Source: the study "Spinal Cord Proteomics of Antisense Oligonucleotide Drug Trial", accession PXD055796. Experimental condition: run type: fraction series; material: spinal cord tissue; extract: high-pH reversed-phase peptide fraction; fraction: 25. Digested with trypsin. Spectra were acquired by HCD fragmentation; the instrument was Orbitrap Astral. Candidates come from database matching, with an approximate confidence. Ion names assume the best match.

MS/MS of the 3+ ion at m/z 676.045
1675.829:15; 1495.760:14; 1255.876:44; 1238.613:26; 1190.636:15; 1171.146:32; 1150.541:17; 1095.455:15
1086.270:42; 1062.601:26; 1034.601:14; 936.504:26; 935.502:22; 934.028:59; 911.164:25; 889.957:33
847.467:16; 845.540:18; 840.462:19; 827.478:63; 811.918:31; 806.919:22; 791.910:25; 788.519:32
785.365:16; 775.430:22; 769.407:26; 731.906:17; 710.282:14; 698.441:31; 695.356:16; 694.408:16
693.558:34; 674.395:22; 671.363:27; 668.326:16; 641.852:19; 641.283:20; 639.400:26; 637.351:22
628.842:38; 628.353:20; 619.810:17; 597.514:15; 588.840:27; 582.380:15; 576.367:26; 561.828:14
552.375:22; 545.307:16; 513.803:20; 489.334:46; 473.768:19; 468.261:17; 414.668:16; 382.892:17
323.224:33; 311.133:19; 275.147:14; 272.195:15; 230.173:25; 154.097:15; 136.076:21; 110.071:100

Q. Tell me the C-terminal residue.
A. The residue is lysine (K).

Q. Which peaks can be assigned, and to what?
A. {"y3 +STK[+304.2071]": 639.40, "y5 +TS": 827.48, "y9": 1238.61, "y9 2+": 619.81, "y12 2+ +SVL": 769.41, "b2 +[+304.2071]-AL": 489.33, "b3 +S": 576.37, "b5 +VL": 788.52, "b6 +G": 845.54, "b8 +C[+57.0215]G": 1062.60, "y6-H2O 2+": 473.77, "b10-H2O 2+": 641.85, "a8": 1034.60, "imm H": 110.07}

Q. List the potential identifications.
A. [+304.2071]-ALSVLGC[+57.0215]GHTSSTK[+304.2071]
Conf.: very strong
Alternative assignments: none